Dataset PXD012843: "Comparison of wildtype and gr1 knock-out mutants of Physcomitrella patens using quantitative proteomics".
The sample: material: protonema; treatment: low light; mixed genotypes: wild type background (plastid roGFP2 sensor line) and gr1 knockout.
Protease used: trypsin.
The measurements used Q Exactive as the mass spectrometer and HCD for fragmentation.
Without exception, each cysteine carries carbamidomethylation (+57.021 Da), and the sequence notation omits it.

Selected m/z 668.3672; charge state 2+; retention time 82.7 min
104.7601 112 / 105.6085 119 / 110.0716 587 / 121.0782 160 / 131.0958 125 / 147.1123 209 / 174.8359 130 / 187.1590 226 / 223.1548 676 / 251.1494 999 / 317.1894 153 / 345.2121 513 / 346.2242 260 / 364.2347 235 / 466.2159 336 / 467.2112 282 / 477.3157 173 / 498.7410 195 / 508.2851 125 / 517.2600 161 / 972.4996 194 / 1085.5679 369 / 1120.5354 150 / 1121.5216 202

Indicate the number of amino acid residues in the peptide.
Residues: 12.

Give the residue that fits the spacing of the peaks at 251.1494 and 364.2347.
gap=113.0853; residue=leucine or isoleucine (L/I); residue mass=113.0841

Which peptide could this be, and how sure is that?
1) HLIIVQDGDPTK (prob. 99%)

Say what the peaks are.
110.0716 = immonium H | 147.1123 = y1 | 223.1548 = a2 | 251.1494 = b2 | 345.2121 = y3 | 346.2242 = b3-H2O | 364.2347 = b3 | 477.3157 = b4 | 517.2600 = y5 | 972.4996 = y9

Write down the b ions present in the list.
b2, b3 and b4.

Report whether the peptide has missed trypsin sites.
No missed sites.

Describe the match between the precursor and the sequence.
Error +0.3 ppm vs. calculated m/z 668.3670.

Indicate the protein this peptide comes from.
UDP-arabinopyranose mutase (LOC112292358, A0A7I4AWG0), residues 109 to 120; it is shared, with other genes numbering 5.